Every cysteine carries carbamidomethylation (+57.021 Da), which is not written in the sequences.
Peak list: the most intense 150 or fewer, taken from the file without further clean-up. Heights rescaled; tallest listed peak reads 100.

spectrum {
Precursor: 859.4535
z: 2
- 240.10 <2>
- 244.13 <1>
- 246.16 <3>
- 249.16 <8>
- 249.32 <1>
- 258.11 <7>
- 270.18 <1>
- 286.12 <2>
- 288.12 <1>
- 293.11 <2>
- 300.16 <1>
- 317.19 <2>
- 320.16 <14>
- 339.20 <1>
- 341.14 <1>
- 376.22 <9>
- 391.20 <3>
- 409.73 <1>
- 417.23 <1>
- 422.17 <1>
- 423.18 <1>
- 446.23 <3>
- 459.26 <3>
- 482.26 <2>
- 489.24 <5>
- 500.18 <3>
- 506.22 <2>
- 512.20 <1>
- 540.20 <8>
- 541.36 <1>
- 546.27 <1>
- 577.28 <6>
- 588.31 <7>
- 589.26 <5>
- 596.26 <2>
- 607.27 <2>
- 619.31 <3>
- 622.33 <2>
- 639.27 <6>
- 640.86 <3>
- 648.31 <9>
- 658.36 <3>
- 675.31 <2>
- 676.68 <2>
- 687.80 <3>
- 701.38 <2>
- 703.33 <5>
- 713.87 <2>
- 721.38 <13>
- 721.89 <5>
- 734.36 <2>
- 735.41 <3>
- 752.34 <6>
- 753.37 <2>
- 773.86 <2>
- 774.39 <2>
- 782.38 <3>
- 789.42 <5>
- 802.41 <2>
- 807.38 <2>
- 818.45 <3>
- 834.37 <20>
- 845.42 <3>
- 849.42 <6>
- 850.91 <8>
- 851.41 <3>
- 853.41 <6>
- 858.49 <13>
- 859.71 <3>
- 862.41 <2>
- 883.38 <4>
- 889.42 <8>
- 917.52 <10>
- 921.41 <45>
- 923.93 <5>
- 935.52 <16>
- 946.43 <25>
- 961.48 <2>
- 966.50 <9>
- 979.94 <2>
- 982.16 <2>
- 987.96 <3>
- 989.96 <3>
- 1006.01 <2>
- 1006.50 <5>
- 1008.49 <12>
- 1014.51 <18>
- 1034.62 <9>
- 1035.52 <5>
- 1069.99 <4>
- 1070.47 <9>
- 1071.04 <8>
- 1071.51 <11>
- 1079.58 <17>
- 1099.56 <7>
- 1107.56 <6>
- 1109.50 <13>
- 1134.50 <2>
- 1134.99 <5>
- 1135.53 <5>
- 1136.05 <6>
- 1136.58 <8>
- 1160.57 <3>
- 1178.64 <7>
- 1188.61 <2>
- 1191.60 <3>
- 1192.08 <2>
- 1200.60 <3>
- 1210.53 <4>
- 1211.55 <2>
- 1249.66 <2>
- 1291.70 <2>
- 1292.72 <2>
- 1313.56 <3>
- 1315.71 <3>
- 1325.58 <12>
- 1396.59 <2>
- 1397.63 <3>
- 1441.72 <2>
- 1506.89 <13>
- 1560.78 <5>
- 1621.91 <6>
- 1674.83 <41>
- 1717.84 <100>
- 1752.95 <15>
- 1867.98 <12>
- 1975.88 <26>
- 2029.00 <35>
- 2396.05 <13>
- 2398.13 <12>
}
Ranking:
1. YLPALAQVQAELMDR (55%)
Precursor neutral mass: 1716.892 Da
Annotated peaks:
y13^2+ 721.38
y9-18 1071.51
a2 249.16
y10 1160.57
y6 734.36
y7 862.41
y13 1441.72
y8 961.48

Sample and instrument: Organism of origin: Nematostella vectensis. The sample was digested using trypsin. MS instrument: Q Exactive. Multiply charged fragments may be listed at their singly charged m/z, since the data were charge-deconvoluted.